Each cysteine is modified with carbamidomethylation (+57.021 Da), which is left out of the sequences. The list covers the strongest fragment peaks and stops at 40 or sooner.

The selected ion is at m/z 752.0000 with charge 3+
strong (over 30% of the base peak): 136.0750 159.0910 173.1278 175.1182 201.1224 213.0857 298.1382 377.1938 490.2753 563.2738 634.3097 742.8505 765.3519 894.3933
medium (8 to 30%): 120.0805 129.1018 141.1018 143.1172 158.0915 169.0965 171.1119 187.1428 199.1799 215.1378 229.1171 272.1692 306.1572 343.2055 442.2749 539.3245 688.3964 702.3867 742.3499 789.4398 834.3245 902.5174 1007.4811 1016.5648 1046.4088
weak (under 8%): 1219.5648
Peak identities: y1 +R = 175.1182 | y2 +M = 306.1572 | y3 +A = 377.1938 | y4 +W = 563.2738 | y5 +A = 634.3097 | y6 +M = 765.3519 | y7 +E = 894.3933 | y8 +I = 1007.4811 | y10 +PD = 1219.5648 | b2 +SL = 201.1224 | y1-17 = 158.0915 | a2 = 173.1278 | internal-PA-28 = 141.1018 | internal-PA = 169.0965 | internal-DP = 213.0857 | internal-DI = 229.1171 | internal-PAE = 298.1382 | Imm-Y = 136.0750 | Imm-W = 159.0910
Ranking:
#1 SLPAESYGNDPDIEMAWAMR as its M+1 isotope	0.90
Elemental formula: C97H145N25O33S2 | Bond coverage: 10 of 19 | Organism: Homo sapiens | Neutral mass: 2252.978 Da (M+1 peak)

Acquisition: Organism of origin: Homo sapiens. Fragmentation technique: HCD.